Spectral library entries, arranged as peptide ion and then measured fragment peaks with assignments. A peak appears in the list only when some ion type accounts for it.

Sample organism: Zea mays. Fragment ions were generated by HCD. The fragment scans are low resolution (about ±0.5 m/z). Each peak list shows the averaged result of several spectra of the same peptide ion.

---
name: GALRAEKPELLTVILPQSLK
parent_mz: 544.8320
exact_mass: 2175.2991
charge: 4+
peaks:
  147.16: 7.5  # y1
  347.27: 12.8  # y3
  398.30: 7.5  # b4
  533.59: 8.7  # b10 2+
  554.45: 8.1  # y5-H2O
  572.42: 100.0  # y5
  573.41: 27.7  # y5 isotope
  590.07: 14.9  # b11 2+
  598.42: 18.3  # b6
  631.58: 40.6  # b12-H2O 2+
  640.57: 17.1  # b12 2+
  667.56: 10.0  # y6-H2O
  681.13: 37.2  # b13-H2O 2+
  685.54: 19.4  # y6
  690.15: 28.8  # b13 2+
  726.56: 9.7  # b7
  746.71: 7.5  # b14 2+
  798.62: 8.8  # y7
  952.69: 7.9  # b9
Certainty: secure

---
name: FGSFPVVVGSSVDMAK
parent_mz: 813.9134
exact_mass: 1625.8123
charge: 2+
peaks:
  205.17: 34.9  # b2
  264.18: 12.5  # a3
  274.17: 49.9  # b3-H2O
  292.23: 49.1  # b3
  349.22: 15.5  # y3
  411.26: 19.3  # a4
  464.28: 17.4  # y4
  595.00: 18.6  # y12 2+
  650.44: 14.0  # y6
  737.44: 15.6  # y7
  794.51: 78.7  # y8
  795.50: 20.0  # y8 isotope
  893.54: 69.6  # y9
  894.55: 20.3  # y9 isotope
  992.61: 66.7  # y10
  993.53: 21.4  # y10 isotope
  1091.67: 21.9  # y11
  1188.71: 100.0  # y12
  1189.68: 40.4  # y12 isotope
Certainty: secure